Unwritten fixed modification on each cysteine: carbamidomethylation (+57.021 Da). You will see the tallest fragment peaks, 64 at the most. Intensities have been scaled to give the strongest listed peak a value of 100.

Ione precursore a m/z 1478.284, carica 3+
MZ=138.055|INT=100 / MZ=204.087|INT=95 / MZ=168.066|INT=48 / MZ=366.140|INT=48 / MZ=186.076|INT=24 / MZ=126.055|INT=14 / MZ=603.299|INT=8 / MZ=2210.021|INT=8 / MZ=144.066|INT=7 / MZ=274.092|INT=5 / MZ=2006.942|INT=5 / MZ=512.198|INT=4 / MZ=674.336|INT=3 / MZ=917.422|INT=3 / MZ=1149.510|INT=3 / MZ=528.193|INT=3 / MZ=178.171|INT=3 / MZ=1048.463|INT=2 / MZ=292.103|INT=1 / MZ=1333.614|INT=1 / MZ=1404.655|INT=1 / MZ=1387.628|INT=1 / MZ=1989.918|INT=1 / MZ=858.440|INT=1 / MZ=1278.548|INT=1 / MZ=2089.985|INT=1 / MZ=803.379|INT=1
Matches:
1. AVISMLN(HexNAc5Hex6Fuc1NeuAc1)ETMNEAPEETK isolated at M+1, probable
PTMs: an N-glycan of composition HexNAc5Hex6Fuc1NeuAc1 on N7; Formula: C176H291N27O99S2; Theoretical neutral mass: 4430.8008 Da; Explained intensity: 95%; Bond coverage: 7 of 17; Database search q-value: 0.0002; From protein: Excitatory amino acid transporter 2 (Slc1a2, P43006); Residues: 209-226; Measured neutral mass: 4431.830 Da (M+1 peak)
Peak labels: {"603.30": "y5", "674.34": "y6", "803.38": "y7", "917.42": "y8", "1048.46": "y9", "1149.51": "y10", "1278.55": "y11", "858.44": "b8", "1333.61": "b12", "1404.66": "b13", "1387.63": "b13-NH3", "138.06": "oxonium HexNAc fragment", "144.07": "oxonium HexNAc fragment", "168.07": "oxonium HexNAc-2H2O", "186.08": "oxonium HexNAc-H2O", "204.09": "oxonium HexNAc", "274.09": "oxonium NeuAc-H2O", "292.10": "oxonium NeuAc", "366.14": "oxonium HexHexNAc", "512.20": "oxonium HexHexNAcFuc", "528.19": "oxonium Hex2HexNAc", "2006.94": "Y0", "2210.02": "Y1"}

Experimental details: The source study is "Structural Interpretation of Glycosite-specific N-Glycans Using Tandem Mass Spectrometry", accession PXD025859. The sample: organism: Mus musculus; material: brain; treatment: untreated; extract: C18 desalting, MAX then HILIC glycopeptide enrichment. The sample was digested using trypsin. Spectra were acquired by HCD fragmentation; the instrument was Orbitrap Fusion Lumos.